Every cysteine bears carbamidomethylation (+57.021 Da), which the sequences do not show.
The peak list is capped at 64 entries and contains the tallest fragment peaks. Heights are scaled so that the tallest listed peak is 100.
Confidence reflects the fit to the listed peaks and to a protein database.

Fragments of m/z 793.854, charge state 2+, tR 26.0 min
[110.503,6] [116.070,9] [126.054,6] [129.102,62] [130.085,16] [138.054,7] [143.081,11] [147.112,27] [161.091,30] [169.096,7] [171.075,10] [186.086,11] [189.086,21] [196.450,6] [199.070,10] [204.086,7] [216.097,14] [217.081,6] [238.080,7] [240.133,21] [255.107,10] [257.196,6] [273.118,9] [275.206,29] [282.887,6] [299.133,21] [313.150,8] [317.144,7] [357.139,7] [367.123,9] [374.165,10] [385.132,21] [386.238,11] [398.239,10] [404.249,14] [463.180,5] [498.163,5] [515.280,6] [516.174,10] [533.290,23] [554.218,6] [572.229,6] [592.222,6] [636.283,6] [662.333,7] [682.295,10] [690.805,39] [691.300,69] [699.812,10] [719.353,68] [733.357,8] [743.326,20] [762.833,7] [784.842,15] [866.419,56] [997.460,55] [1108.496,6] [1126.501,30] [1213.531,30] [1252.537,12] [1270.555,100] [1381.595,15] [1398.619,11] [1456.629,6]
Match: TSQGSEMFGEEEKK
Confidence in the match: very strong, 99%
Modifications: none; Molecular formula: C65H103N17O27S; Monoisotopic mass: 1585.6930 Da; From protein: Desmoplakin (DSP, A0A671Y523); Residues: 594-607; Species: Sparus aurata
Peak annotations: {"y1": 147.11, "y2": 275.21, "y3": 404.25, "y4": 533.29, "y5": 662.33, "y6": 719.35, "y7": 866.42, "y8": 997.46, "y9": 1126.50, "y10": 1213.53, "y11": 1270.56, "y12": 1398.62, "y12++": 699.81, "y13++": 743.33, "b2": 189.09, "b3": 317.14, "b4": 374.17, "y1-H2O": 129.10, "y1-NH3": 130.09, "y2-H2O": 257.20, "y3-H2O": 386.24, "y4-H2O": 515.28, "y9-H2O": 1108.50, "y11-H2O": 1252.54, "y12-NH3": 1381.60, "y12-H2O++": 690.81, "y12-NH3++": 691.30, "b2-H2O": 171.08, "b3-H2O": 299.13, "b4-NH3": 357.14, "b6-H2O": 572.23, "a2": 161.09, "prec-H2O++": 784.84, "int(QG)": 186.09, "int(SE-H2O)": 199.07, "int(SQ)": 216.10, "int(SE)": 217.08, "int(SQG-H2O)": 255.11, "int(SQG)": 273.12, "int(FGEE)": 463.18}

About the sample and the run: Sample source (organism): Sparus aurata. Sample conditions: material: skin mucus; treatment: hypoxia. Proteins were proteolysed with trypsin. What were the spectra measured on? Q Exactive.